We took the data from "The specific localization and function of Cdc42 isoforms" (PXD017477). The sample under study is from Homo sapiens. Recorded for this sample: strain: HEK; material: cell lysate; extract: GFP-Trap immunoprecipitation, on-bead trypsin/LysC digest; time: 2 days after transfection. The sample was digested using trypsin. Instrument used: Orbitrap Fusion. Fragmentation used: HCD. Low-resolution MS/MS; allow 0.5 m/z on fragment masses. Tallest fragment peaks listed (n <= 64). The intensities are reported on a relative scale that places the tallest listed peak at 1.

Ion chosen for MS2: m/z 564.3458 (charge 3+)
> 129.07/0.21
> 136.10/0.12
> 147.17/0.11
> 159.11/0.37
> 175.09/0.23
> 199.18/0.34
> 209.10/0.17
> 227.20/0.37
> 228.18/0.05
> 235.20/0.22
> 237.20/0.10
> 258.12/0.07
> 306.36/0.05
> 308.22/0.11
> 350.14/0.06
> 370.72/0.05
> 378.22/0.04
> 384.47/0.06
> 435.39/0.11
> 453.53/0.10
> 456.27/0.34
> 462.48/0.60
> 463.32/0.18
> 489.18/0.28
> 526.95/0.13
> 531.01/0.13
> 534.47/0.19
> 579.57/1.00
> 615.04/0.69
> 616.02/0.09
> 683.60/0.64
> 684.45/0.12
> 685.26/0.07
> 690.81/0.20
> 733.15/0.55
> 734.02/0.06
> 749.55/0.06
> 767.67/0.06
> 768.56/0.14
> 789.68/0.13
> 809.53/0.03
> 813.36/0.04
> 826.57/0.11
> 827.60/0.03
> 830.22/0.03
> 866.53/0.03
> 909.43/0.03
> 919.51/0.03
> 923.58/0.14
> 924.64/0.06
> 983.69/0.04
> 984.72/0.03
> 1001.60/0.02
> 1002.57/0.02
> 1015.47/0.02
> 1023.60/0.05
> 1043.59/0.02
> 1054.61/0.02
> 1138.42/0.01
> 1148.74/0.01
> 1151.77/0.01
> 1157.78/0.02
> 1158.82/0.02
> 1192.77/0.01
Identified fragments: y1 +R (175.09), y7 (826.57), y8 +P (923.58), y8^2+ (462.48), y9^2+ +H (531.01), y10 +P (1157.78), y10^2+ (579.57), y11^2+ +A (615.04), y12^2+ +H (683.60), y12^3+ (456.27), y13^2+ +V (733.15), y13^3+ (489.18), y14^2+ +L (789.68), y14^3+ (526.95), b2 +IL (227.20), b5 +VHA (534.47), b7 +PH (768.56), y7-NH3 (809.53), y8-H2O^2+ (453.53), y9-NH3 (1043.59), b2-H2O (209.10), b3-H2O (308.22), a2 (199.18), a4 (435.39), y7 13C (827.60), y8 13C (924.64)
First choice: ILVHAPHPPLSVVRR 99%
Modifications: none
Molecular formula: C78H131N25O17
Theoretical neutral mass: 1690.0155 Da
Bonds covered: 9 of 14
Protein match: Ras GTPase-activating-like protein IQGAP3 (IQGAP3, Q86VI3)
Location: 842-856
Taxon: Homo sapiens